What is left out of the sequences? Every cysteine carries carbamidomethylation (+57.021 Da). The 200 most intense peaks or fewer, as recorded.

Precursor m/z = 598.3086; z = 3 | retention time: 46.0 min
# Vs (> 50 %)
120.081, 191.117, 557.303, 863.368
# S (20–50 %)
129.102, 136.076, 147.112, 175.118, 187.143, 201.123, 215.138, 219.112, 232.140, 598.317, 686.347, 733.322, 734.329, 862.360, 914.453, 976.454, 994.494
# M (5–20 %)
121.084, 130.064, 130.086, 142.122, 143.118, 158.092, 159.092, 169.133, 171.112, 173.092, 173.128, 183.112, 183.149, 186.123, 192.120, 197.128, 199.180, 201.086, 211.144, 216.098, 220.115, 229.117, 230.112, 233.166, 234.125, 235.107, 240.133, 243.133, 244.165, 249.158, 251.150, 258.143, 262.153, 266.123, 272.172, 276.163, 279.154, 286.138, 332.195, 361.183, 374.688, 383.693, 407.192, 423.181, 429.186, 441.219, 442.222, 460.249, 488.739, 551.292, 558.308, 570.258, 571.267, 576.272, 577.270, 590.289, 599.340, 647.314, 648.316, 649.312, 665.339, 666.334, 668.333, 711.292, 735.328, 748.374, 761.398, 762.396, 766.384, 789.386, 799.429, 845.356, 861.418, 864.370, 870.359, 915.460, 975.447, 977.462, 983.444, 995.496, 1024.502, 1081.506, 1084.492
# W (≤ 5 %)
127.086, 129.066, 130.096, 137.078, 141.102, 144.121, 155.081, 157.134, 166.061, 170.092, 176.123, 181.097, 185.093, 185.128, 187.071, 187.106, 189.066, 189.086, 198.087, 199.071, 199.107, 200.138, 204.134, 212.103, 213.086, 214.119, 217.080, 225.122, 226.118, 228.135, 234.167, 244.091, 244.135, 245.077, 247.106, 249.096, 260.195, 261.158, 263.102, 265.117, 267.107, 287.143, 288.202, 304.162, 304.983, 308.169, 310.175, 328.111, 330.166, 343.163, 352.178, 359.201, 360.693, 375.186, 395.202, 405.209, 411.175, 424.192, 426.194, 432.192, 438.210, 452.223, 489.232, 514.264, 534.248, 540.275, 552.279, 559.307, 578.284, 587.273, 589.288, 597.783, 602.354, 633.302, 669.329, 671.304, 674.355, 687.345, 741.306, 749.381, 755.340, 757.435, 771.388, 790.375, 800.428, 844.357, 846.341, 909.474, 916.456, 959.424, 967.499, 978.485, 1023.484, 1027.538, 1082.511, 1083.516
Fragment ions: 175.12 y1 | 232.14 y2 | 361.18 y3 | 181.10 y3²⁺ | 460.25 y4 | 557.30 y5 | 279.15 y5²⁺ | 686.35 y6 | 799.43 y7 | 914.45 y8 | 1027.54 y9 | 251.15 b2 | 308.17 b3 | 395.20 b4 | 452.22 b5 | 551.29 b6 | 665.34 b7 | 766.38 b8 | 383.69 b8²⁺ | 994.49 b10 | 158.09 y1-NH3 | 540.28 y5-NH3 | 668.33 y6-H2O | 647.31 b7-H2O | 648.32 b7-NH3 | 748.37 b8-H2O | 374.69 b8-H2O²⁺ | 488.74 b10-H2O²⁺ | 489.23 b10-NH3²⁺ | 286.14 internal VEG | 330.17 internal TLD | 176.12 y1 13C | 287.14 internal VEG 13C | 375.19 b8-H2O²⁺ 13C | 558.31 y5 13C | 559.31 y5 13C2 | 687.35 y6 13C | 749.38 b8-H2O 13C | 800.43 y7 13C | 915.46 y8 13C | 916.46 y8 13C2 | 995.50 b10 13C
ID: IHGSGVNTLDIEPVEGR (high, 99%)
PTMs: none
Mass error: -4.2 ppm
Intensity explained: 27%
Source protein: DNA excision repair protein ERCC-8 (Ercc8, Q8CFD5)
Observed mass: 1791.904 Da

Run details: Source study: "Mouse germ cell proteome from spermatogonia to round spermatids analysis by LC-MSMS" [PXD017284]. Taxon: Mus musculus. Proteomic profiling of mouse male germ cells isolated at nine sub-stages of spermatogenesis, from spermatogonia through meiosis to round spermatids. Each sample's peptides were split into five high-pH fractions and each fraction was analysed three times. The sample: material: male germ cells; time: round spermatids; fraction: fraction 1. The peptides result from digestion with trypsin. Instrument = Q Exactive HF; fragmentation = HCD.